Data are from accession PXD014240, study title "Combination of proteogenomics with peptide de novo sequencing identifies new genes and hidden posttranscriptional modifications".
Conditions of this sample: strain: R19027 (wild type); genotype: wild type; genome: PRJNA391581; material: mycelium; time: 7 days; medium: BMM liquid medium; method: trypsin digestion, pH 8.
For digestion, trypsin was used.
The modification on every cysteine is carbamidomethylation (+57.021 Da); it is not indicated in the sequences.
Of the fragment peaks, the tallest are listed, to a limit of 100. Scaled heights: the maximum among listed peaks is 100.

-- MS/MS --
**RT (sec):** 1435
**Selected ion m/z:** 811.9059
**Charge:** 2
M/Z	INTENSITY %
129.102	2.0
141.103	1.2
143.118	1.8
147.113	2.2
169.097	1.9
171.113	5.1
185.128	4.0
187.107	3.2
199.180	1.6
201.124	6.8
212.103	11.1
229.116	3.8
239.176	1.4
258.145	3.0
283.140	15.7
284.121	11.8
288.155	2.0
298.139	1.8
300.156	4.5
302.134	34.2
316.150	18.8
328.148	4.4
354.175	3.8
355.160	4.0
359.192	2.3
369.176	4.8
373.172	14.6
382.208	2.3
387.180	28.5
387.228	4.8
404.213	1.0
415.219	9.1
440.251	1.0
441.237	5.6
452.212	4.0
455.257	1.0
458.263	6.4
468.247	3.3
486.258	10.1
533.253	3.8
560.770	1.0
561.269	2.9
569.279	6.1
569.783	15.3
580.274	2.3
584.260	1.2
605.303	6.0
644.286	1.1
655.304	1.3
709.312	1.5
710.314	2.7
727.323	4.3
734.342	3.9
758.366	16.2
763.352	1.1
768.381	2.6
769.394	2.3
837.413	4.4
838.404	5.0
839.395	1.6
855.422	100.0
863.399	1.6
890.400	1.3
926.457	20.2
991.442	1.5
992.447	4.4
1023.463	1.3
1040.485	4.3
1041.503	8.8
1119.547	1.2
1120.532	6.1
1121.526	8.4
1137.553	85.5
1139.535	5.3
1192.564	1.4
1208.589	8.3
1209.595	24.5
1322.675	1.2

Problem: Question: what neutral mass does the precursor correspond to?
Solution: Applying (m/z − 1.00728) × 2 yields 1621.797 Da.

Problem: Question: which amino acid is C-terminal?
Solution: K (lysine).

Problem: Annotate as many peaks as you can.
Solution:
129.102,y1-H2O+
147.113,y1+
169.097,b2-H2O+
185.128,internal-IA
187.107,b2+
201.124,internal-DI-CO
212.103,internal-PN
229.116,internal-DI
258.145,y2-H2O+
283.140,internal-APN
284.121,b3-H2O+
298.139,internal-SDI-H2O
300.156,internal-DIA
302.134,b3+
316.150,internal-SDI
354.175,internal-APNA
355.160,internal-PQE
404.213,y3+
415.219,b4+
452.212,internal-PPQE
458.263,a5+
468.247,b5-H2O+
486.258,b5+
533.253,y4+
560.770,y10-NH3++
569.279,y10++
580.274,internal-PPQEQ
605.303,internal-PNAPPQ
644.286,y5-NH3+
709.312,internal-PPQEQE
758.366,y6+
768.381,b8+
837.413,y7-H2O+
855.422,y7+
926.457,y8+
1023.463,y9-NH3+
1119.547,y10-H2O+
1120.532,y10-NH3+
1121.526,y10-NH3+ iso1
1137.553,y10+
1208.589,y11+

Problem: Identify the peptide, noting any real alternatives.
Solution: VSDIAPNAPPQEQEK (confident)